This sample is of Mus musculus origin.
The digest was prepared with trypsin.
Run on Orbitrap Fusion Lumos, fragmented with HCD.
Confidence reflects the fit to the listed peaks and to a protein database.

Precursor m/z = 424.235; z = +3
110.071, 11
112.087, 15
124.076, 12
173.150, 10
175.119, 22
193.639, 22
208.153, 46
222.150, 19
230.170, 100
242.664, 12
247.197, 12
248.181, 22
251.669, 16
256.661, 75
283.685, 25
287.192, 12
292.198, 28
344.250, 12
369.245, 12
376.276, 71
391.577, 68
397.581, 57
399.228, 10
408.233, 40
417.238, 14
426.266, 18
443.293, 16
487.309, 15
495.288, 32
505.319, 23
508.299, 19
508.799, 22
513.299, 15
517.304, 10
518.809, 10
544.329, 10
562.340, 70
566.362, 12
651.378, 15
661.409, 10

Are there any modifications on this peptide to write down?
Yep: a TMT 6/10/11-plex tag on the N-terminus, phosphorylation on S3 and a TMT 6/10/11-plex tag on K7.

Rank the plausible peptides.
[+229.1629]-RGS[+79.9663]VGEK[+229.1629] 99%

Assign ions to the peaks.
- 376.276: y1
- 505.319: y2
- 562.340: y3
- 661.409: y4
- 193.639: b1^2+
- 443.293: b2
- 222.150: b2^2+
- 487.309: y2-H2O
- 544.329: y3-H2O
- 426.266: b2-NH3
- 256.661: b3-H3PO4^2+
- 399.228: b6-H3PO4^2+
- 391.577: prec-H3PO4^3+
- 112.087: immonium R-NH3
- 230.170: tag ion

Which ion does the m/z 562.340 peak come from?
It is y3 at m/z 562.340: the last 3 residues (GEK), charge 1+.

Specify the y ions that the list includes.
y1, y2, y3 and y4.